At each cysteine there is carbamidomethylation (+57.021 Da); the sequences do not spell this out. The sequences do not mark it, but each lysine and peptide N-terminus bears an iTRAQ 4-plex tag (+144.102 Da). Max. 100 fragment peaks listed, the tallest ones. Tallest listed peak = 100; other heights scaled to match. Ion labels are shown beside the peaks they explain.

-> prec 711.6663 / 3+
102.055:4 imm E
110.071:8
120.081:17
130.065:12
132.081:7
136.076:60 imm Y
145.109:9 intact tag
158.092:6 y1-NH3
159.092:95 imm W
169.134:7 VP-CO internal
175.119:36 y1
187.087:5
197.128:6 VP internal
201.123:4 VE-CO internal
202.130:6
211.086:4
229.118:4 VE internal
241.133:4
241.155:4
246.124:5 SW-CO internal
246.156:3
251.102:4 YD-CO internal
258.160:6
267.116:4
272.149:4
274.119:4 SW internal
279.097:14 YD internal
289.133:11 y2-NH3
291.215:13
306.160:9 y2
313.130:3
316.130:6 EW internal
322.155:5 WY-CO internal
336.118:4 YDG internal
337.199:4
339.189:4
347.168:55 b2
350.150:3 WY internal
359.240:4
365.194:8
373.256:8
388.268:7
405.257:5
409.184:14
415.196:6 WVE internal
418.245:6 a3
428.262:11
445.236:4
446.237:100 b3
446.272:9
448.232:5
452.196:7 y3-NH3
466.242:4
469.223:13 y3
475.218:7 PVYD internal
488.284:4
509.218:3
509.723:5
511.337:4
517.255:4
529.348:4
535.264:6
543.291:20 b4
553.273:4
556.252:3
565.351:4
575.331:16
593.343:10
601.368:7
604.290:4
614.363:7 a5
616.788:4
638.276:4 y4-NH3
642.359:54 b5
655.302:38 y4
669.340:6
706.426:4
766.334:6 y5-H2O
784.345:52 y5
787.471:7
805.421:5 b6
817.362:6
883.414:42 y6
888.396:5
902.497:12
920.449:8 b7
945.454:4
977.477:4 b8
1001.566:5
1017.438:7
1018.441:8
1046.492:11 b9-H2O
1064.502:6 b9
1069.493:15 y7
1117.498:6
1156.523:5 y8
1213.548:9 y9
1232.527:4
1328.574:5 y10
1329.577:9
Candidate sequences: {"SDVPVYDGSWVEWYMR": "very high"}
Modifications: only the fixed ones
Elemental formula: C96[13C]3H137N22[15N]O28S
Theoretical neutral mass: 2131.9795 Da
Precursor mass error: -1.1 ppm
Cleavages seen: 14 of 15
Protein: 3-mercaptopyruvate sulfurtransferase (Mpst, Q99J99)
Location: 267-282
Species: Mus musculus
Order taken from the database: S1-D2

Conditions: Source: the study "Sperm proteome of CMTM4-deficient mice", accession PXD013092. Taxonomy: Mus musculus. Experimental condition: material: sperm; itraq mix: Cmtm4 knockout and wild type. The digesting enzyme was trypsin. Instrument of acquisition: Q Exactive.